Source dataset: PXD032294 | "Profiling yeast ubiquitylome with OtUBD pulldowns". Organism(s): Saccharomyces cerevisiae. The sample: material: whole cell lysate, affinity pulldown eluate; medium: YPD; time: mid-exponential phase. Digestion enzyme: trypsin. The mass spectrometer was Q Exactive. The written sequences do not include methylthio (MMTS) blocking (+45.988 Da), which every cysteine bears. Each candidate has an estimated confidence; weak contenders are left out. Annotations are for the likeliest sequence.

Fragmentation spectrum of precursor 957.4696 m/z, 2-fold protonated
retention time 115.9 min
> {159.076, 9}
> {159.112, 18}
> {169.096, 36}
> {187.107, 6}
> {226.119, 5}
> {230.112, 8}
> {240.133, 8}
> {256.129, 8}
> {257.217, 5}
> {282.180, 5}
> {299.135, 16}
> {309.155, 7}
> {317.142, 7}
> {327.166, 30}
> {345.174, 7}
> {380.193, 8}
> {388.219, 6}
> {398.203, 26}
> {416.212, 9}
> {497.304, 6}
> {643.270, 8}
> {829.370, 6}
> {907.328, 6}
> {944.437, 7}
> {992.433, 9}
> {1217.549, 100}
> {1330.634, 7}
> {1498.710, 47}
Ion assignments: 643.270 y5, 829.370 y7, 992.433 y8, 1217.549 y10, 1330.634 y11, 1498.710 y13, 187.107 b2, 345.174 b4, 416.212 b5, 169.096 b2-H2O, 256.129 b3-H2O, 327.166 b4-H2O, 398.203 b5-H2O, 159.112 a2, 388.219 a5, 159.076 SA internal, 226.119 PQ internal, 230.112 SAA internal, 240.133 AAP internal, 282.180 PAI internal
Putative peptide: SVSAAPAIPQYSVSDYMK (confidence 0.90)
Mods: none
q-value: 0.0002
Source protein: Mitochondrial phosphate carrier protein (MIR1, P23641)
Species: Saccharomyces cerevisiae
Stretches of unproven order: S1-V2, S3-A4, P6-A7, P9-Q10, S12-V13, S14-K18